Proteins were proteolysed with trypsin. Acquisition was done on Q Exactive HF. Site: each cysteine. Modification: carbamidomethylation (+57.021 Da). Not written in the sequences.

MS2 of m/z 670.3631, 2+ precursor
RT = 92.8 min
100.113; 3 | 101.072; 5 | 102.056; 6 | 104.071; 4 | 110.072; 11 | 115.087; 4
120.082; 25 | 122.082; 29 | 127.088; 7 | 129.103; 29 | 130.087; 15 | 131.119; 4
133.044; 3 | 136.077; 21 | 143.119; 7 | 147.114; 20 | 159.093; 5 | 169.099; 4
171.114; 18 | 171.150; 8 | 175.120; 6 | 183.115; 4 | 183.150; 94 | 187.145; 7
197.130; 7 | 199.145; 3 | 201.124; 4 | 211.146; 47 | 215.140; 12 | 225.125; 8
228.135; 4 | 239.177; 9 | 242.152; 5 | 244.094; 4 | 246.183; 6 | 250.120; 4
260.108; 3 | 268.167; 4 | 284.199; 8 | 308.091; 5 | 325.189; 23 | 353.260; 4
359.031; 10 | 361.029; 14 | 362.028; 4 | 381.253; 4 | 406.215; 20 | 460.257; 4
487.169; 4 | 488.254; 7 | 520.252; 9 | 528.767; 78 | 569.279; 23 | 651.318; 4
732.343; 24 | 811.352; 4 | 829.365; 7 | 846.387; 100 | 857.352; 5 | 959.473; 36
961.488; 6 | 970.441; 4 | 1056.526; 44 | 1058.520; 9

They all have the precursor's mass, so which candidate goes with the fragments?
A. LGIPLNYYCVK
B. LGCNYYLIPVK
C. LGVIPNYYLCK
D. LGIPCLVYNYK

LGIPLNYYCVK, choice A.

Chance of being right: 99%
Annotation: y1-H2O at 129.103; y1-NH3 at 130.087; imm(C(cam)) at 133.044; imm(Y) at 136.077; a2 at 143.119; y1 at 147.114; b2 at 171.114; int. IP-CO at 183.150; int. IP at 211.146; int. LN at 228.135; y2 at 246.183; int. CV at 260.108; int. GIP at 268.167; b3 at 284.199; int. PLN at 325.189; b4 at 381.253; y3 at 406.215; int. YYC at 487.169; int. PLNY at 488.254; y8-NH3^2 at 520.252; y8^2 at 528.767; y4 at 569.279; int. PLNYY at 651.318; y5 at 732.343; int. PLNYYC at 811.352; y6-NH3 at 829.365; y6 at 846.387; y7 at 959.473; y8 at 1056.526